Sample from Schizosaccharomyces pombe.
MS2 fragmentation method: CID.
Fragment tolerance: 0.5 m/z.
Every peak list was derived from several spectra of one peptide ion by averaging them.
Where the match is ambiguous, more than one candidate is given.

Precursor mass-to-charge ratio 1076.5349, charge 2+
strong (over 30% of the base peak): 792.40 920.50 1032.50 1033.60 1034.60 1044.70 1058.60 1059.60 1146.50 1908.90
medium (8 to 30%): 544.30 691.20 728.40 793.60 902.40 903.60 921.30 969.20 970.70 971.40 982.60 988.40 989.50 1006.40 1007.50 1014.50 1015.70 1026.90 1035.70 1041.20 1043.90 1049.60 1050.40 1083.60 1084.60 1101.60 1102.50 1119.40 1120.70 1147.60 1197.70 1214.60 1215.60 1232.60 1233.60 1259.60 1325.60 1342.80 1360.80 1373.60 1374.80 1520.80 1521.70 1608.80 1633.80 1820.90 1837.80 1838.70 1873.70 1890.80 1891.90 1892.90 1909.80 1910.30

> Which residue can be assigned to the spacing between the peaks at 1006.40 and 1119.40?
The distance between the peaks is 113.00, which fits the residue mass of leucine or isoleucine (L/I), 113.08.

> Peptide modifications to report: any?
Reportable modification: yes; oxidation on M7 and oxidation on M14.

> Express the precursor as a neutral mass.
First m/z − 1.00728, then × 2: 2151.055 Da.

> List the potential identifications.
TSSDQIM(ox)NLLLQTM(ox)QTAPK [99%]

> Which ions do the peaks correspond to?
544.30 is y5, 691.20 is y6, 792.40 is y7, 793.60 is y7 isotope, 902.40 is y8-H2O, 920.50 is y8, 982.60 is y17 2+, 988.40 is b9-H2O, 1006.40 is b9, 1007.50 is b9 isotope, 1033.60 is y9, 1034.60 is y9 isotope, 1101.60 is b10-H2O, 1102.50 is b10-NH3, 1119.40 is b10, 1146.50 is y10, 1147.60 is y10 isotope, 1214.60 is b11-H2O, 1232.60 is b11, 1233.60 is b11 isotope, 1259.60 is y11, 1342.80 is b12-H2O, 1360.80 is b12, 1373.60 is y12, 1520.80 is y13, 1521.70 is y13 isotope, 1608.80 is b14, 1633.80 is y14, 1820.90 is b16-NH3, 1837.80 is b16, 1838.70 is b16 isotope, 1890.80 is b17-H2O, 1908.90 is b17, 1909.80 is b17 isotope

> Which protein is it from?
Importin subunit beta-1 (kap95, O13864), residues 593 to 611.